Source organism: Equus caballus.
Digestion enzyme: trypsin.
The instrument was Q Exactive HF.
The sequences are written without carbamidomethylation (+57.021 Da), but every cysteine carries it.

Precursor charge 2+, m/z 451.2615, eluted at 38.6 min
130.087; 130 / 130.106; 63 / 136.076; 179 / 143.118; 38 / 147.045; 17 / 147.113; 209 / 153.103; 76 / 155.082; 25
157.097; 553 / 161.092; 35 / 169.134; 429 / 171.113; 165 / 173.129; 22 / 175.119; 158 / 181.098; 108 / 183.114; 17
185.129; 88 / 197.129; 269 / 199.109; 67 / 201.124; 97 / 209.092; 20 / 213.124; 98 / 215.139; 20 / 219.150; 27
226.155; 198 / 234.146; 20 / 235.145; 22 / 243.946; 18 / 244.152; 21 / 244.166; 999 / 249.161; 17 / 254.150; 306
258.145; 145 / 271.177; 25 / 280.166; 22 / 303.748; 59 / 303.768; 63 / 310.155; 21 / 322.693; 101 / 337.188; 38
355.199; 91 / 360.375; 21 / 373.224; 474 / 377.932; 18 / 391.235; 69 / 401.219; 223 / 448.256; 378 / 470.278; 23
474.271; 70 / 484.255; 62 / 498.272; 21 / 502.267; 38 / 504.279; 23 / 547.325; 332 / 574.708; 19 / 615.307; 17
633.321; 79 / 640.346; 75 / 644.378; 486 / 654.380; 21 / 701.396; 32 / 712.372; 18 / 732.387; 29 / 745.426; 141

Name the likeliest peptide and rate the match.
1) GVTPVGFPK, probability 99%

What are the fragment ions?
* 147.113 = y1
* 244.166 = y2
* 391.235 = y3
* 448.256 = y4
* 547.325 = y5
* 644.378 = y6
* 322.693 = y6²⁺
* 745.426 = y7
* 157.097 = b2
* 258.145 = b3
* 355.199 = b4
* 130.087 = y1-NH3
* 226.155 = y2-H2O
* 373.224 = y3-H2O
* 337.188 = b4-H2O
* 640.346 = b7-H2O
* 169.134 = PV-CO internal
* 171.113 = TP-CO internal
* 173.129 = VT-CO internal
* 181.098 = TP-H2O internal
* 183.114 = VT-H2O internal
* 197.129 = PV internal
* 199.109 = TP internal
* 201.124 = VT internal
* 254.150 = PVG internal
* 401.219 = PVGF internal
* 498.272 = PVGFP internal

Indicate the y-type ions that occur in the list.
y1, y2, y3, y4, y5, y6 and y7.

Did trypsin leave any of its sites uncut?
It has none.